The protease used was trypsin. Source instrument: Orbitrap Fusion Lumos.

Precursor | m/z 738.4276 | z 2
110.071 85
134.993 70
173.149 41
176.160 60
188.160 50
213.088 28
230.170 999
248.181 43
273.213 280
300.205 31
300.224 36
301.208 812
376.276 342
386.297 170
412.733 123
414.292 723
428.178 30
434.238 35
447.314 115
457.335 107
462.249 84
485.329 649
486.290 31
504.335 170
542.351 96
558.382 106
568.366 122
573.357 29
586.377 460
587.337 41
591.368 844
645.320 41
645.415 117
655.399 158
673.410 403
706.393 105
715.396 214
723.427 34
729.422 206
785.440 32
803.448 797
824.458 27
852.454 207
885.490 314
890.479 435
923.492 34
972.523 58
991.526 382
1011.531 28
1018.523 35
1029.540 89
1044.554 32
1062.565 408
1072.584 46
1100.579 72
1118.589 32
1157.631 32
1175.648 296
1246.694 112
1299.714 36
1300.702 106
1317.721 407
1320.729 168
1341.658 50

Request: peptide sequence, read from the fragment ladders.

A precursor at m/z 738.4276 with charge 2+ means a neutral mass of 1474.841 Da.

From the C-terminus, the y series, with water plus one proton (19.018) as its origin:
y1 376.276: +357.258 = K(+229.16)
y2 447.314: +71.038 = A
y3 504.335: +57.021 = G
y4 591.368: +87.033 = S
y5 706.393: +115.025 = D
y6 803.448: +97.055 = P
y7 890.479: +87.031 = S
y8 991.526: +101.047 = T
y9 1062.565: +71.039 = A
y10 1175.648: +113.083 = L/I
Delta mass, final y ion to intact peptide (MH+): 300.20 = A with the terminal +229.16

b ions, from the N-terminus, starting at a proton (1.007):
b1 301.208: +300.201 = A with the terminal +229.16
b2 414.292: +113.084 = L/I
b3 485.329: +71.037 = A
b4 586.377: +101.048 = T
b5 673.410: +87.033 = S
b7 885.490: +212.080 = a gap (could be D + P, in either order)
b8 972.523: +87.033 = S
b9 1029.540: +57.017 = G
b10 1100.579: +71.039 = A
From the end of the b ladder to the whole peptide (MH+, less water): 357.26 = K(+229.16)

It matches [TMT6plex]-ALATSPDSGAK[TMT6plex], which is 1474.840 Da by calculation. The masses do not tell L from I, so that choice is not read from the ladders.

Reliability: high
Fragment ions: 213.088 is internal PD, 230.170 is cleaved tag, 273.213 is a1+, 301.208 is b1+, 376.276 is y1+, 386.297 is a2+, 414.292 is b2+, 428.178 is internal PDSGA, 447.314 is y2+, 457.335 is a3+, 485.329 is b3+, 504.335 is y3+, 558.382 is a4+, 568.366 is b4-H2O+, 573.357 is y4-H2O+, 586.377 is b4+, 591.368 is y4+, 645.415 is a5+, 655.399 is b5-H2O+, 673.410 is b5+, 706.393 is y5+, 729.422 is p-H2O++, 785.440 is y6-H2O+, 803.448 is y6+, 885.490 is b7+, 890.479 is y7+, 972.523 is b8+, 991.526 is y8+, 1011.531 is b9-H2O+, 1029.540 is b9+, 1044.554 is y9-H2O+, 1062.565 is y9+, 1072.584 is a10+, 1100.579 is b10+, 1157.631 is y10-H2O+, 1175.648 is y10+